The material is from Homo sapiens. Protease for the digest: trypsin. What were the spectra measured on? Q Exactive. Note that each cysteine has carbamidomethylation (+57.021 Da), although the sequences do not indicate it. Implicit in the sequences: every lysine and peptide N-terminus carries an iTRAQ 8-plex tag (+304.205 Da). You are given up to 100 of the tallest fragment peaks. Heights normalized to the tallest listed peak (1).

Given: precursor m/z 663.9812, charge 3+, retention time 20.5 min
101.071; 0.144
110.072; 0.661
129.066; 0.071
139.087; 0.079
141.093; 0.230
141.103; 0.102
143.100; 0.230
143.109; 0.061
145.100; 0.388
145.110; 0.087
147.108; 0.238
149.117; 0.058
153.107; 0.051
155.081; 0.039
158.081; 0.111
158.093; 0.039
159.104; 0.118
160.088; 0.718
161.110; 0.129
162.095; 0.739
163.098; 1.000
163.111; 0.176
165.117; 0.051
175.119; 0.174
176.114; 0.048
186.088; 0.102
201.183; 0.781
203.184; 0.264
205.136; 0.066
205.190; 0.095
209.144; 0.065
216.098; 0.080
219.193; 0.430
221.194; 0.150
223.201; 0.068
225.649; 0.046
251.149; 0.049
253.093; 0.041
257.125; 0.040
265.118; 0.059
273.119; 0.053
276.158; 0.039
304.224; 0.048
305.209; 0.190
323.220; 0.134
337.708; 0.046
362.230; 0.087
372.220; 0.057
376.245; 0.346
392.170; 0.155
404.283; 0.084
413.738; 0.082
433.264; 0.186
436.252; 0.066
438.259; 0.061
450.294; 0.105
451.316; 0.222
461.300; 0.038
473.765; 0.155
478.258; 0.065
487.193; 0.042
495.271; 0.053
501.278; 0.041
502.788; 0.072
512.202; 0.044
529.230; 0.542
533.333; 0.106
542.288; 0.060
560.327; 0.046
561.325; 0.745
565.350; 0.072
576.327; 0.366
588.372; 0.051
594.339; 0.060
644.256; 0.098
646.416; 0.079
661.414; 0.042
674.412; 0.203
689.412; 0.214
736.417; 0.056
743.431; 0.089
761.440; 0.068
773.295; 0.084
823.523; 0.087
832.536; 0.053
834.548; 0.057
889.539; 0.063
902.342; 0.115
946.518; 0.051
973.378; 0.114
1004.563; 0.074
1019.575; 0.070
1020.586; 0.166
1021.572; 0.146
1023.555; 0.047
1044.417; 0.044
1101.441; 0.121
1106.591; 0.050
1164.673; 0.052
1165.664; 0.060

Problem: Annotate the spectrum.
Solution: 175.119 [y1], 392.170 [y3], 529.230 [y4], 265.118 [y4^2], 644.256 [y5], 773.295 [y6], 902.342 [y7], 973.378 [y8], 487.193 [y8^2], 1044.417 [y9], 1101.441 [y10], 376.245 [b1], 433.264 [b2], 561.325 [b3], 674.412 [b4], 761.440 [b5], 946.518 [b7], 158.093 [y1-NH3], 512.202 [y4-NH3], 743.431 [b5-H2O], 533.333 [a3], 646.416 [a4], 257.125 [int(QGA)], 273.119 [int(SQG)], 101.071 [immonium Q], 110.072 [immonium H]

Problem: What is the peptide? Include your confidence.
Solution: AGQLSQGAAEEDHGCR - 0.99

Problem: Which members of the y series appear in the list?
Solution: y1, y3, y4, y5, y6, y7, y8, y9 and y10.

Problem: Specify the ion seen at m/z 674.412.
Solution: At m/z 674.412 the ion is b4, which denotes the first 4 residues (AGQL), charge 1+.

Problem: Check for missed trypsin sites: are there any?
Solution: No, none.